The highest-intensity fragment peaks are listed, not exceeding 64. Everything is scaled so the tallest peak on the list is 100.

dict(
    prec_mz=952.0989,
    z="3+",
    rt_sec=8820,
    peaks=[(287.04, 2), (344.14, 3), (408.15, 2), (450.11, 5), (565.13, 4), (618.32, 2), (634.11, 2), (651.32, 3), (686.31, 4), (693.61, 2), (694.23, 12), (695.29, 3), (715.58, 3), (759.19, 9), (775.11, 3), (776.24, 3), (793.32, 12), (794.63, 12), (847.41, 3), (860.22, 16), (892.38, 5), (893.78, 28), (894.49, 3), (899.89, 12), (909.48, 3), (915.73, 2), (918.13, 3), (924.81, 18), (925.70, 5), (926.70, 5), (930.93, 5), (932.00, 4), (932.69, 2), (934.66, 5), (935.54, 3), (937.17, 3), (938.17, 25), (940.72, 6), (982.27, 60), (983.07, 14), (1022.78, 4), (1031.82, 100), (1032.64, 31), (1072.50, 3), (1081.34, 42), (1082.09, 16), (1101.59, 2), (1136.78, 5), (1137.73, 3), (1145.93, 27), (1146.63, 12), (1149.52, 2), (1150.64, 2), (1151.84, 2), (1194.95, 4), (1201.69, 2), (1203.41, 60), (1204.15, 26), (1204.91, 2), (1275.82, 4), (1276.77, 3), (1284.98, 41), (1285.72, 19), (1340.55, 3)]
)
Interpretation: (carb)-DQYDEVVDEMASYAESLRQGAGLHK
Estimated probability: 85%
Elemental formula: C120H184N34O45S
Error: -4.4 ppm
Share of listed intensity explained: 67%
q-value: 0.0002
Protein: Putative aldehyde dehydrogenase DhaS (dhaS, O34660)
Position in protein: 311-335
Observed mass: 2853.275 Da
Order not shown by the fragments: S12-S16, L17-K25
Identified fragments: 287.04 [b2], 450.11 [b3], 565.13 [b4], 694.23 [b5], 695.29 [b5 M+1], 759.19 [y14^2], 776.24 [b6-17], 793.32 [b6], 794.63 [y15^2], 860.22 [y16^2], 892.38 [b7], 893.78 [y24-18^3 or y24-17^3], 899.89 [y24^3], 924.81 [y17^2], 938.17 [b16^2], 982.27 [y18^2], 1031.82 [y19^2], 1081.34 [y20^2], 1145.93 [y21^2], 1203.41 [y22^2], 1284.98 [y23^2]

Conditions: The sample was taken from Bacillus subtilis subsp. subtilis str. 168. The protease here was trypsin. How were the ions fragmented? By CID. Fragments were measured at unit resolution, so match them within 0.5 m/z.